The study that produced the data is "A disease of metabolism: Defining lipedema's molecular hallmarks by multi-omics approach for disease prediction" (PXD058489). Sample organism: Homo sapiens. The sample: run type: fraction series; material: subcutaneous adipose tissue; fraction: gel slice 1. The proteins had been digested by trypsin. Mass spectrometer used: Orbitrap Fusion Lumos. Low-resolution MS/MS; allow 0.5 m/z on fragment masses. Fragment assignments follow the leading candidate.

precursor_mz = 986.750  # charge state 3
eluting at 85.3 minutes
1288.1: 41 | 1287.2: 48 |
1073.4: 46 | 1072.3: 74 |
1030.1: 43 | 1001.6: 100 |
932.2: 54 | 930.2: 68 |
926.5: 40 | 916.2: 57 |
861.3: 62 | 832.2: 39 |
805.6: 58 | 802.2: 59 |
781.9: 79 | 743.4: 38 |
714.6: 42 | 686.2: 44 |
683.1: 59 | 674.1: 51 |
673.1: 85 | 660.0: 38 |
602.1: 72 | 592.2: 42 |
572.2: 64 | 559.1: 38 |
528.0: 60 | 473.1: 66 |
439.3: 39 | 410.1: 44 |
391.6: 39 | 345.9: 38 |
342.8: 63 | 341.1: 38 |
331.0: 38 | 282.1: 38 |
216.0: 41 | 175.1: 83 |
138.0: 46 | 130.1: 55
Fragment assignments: y9 at 1001.6; y6 or b6 at 673.1; y1 at 175.1; y15²⁺ at 781.9; y10 at 1072.3; y5 at 602.1; y8 at 930.2; y4 at 473.1; y7 at 802.2; b8 at 916.2; y12 at 1287.2; y10 M+1 at 1073.4; y12 M+1 at 1288.1
Best match: KQDDADQDMM(+15.99)MAGM(+15.99)ASQAAQEAEINAR
Posterior probability: 25%
Alternatives: KQDDADQDM(+15.99)MMAGM(+15.99)ASQAAQEAEINAR, 20%; KQDDADQDMMM(+15.99)AGM(+15.99)ASQAAQEAEINAR, 20%; KQDDADQDMM(+15.99)M(+15.99)AGMASQAAQEAEINAR, 10%; another sequence or form, 25%
Too few site-determining ions to place the modification firmly.